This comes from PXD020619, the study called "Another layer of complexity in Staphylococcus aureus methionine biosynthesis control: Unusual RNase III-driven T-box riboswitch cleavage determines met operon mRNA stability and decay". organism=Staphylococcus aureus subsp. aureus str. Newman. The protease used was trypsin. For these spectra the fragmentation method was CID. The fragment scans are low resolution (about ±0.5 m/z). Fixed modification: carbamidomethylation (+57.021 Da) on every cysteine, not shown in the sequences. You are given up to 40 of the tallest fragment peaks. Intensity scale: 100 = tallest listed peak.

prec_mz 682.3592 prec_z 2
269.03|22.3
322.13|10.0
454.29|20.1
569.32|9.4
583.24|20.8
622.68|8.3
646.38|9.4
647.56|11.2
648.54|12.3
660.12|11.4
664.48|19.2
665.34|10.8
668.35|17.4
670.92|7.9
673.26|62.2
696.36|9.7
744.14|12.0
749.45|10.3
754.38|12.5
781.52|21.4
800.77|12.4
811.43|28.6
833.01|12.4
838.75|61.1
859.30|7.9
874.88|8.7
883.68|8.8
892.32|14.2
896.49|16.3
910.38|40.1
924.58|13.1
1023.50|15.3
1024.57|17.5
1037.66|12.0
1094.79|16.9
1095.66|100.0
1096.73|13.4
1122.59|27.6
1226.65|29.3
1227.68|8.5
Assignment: HMAQDIVDLVSK(+8)
P(correct): 99%
Not ruled out: none close
Modified residues: a heavy SILAC label on K12
Formula: C52[13C]6H98N14[15N]2O19S
Bonds covered: 10 of 11
Source protein: Aerobic glycerol-3-phosphate dehydrogenase (glpD, Q99UH2)
Observed mass: 1362.704 Da
Residues whose order the peaks leave open: S11-K12
Peaks accounted for: y4 (454.29), y5 (569.32), y6 (668.35), y7 (781.52), y8 (896.49), y9 (1024.57), y10 (1095.66), y11 (1226.65), b2 (269.03), b5 (583.24), b6 (696.36), b8 (910.38), b9 (1023.50), b10 (1122.59), b3-H2O (322.13), b8-H2O (892.32), p-H2O(2+) (673.26), y10 isotope (1096.73), y11 isotope (1227.68)